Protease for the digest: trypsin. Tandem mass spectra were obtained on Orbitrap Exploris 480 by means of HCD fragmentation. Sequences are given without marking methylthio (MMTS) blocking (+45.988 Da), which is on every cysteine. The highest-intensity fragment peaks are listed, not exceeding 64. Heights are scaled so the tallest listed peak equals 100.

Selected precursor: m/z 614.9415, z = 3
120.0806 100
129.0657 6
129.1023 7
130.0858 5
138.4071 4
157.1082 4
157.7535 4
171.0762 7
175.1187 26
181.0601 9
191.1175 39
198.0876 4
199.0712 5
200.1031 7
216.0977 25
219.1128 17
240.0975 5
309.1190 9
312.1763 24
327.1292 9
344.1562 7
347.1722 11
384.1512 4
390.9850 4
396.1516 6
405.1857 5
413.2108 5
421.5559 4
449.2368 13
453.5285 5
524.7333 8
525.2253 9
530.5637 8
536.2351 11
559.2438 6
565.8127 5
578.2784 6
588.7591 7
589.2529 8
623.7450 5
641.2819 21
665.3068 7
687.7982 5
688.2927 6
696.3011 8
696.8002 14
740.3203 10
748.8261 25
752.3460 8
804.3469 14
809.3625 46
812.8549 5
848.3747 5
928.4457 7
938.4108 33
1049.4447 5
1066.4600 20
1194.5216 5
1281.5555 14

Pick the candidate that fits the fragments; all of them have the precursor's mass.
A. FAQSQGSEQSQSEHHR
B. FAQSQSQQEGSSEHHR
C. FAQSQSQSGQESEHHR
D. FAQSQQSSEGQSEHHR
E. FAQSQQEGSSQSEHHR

B, namely FAQSQSQQEGSSEHHR.

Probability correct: 99%
Annotation: 120.08 (imm. F) | 809.36 (y7) | 191.12 (a2) | 938.41 (y8) | 175.12 (y1) | 216.10 (int. QS) | 748.83 (y13^2) | 312.18 (y2) | 641.28 (y11^2) | 1066.46 (y9) | 219.11 (b2) | 804.35 (y14-NH3^2) | 1281.56 (y11) | 696.80 (y12-NH3^2) | 449.24 (y3) | 347.17 (b3) | 740.32 (y13-NH3^2) | 525.23 (y9-NH3^2) | 696.30 (y12-H2O^2) | 524.73 (y9-H2O^2) | 752.35 (y6) | 589.25 (y10-NH3^2) | 588.76 (y10-H2O^2) | 200.10 (int. AQ) | 665.31 (y5) | 344.16 (int. QSQ) | 578.28 (y4) | 812.85 (y14^2) | 848.37 (y15^2) | 405.19 (y7^2) | 1194.52 (y10) | 1049.44 (y9-NH3) | 157.11 (y1-H2O) | 198.09 (int. QS-H2O)